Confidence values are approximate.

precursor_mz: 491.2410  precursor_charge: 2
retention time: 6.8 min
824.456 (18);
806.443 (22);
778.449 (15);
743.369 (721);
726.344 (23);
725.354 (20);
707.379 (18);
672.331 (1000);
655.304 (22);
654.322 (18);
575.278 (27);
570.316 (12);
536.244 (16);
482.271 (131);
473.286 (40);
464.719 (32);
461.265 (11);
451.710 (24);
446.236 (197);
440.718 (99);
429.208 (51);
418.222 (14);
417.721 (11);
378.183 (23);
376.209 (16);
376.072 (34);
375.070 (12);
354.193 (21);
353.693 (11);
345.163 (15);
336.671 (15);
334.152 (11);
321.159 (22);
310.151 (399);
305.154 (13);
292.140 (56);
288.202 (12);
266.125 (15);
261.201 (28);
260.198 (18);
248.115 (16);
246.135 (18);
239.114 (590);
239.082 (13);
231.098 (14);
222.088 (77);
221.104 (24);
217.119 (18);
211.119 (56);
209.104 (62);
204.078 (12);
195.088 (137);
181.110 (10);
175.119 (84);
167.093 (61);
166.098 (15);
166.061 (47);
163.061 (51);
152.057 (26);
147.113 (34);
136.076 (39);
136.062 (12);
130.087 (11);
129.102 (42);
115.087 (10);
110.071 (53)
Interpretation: THAPEPSSR [0.99]
Precursor error: -0.1 ppm
Matched intensity: 74%
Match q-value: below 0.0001
Protein match: Uncharacterized protein (Amuc_1787, B2UMP9)
Measured neutral mass: 980.467 Da
Peak identities: {"672.331": "y6", "743.369": "y7", "239.114": "b2", "310.151": "b3", "446.236": "y4", "440.718": "y8++", "175.119": "y1", "209.104": "int(HA)", "211.119": "a2", "292.140": "b3-H2O", "110.071": "imm H", "429.208": "y4-NH3", "575.278": "y5", "221.104": "b2-H2O", "726.344": "y7-NH3", "655.304": "y6-NH3", "725.354": "y7-H2O", "654.322": "y6-H2O", "536.244": "b5", "336.671": "y6++", "181.110": "int(HA-CO)"}

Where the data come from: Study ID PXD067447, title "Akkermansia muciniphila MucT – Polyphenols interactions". The sample was obtained from Akkermansia muciniphila ATCC BAA-835. The peptides result from digestion with trypsin. Instrument = Orbitrap Exploris 480; fragmentation = HCD.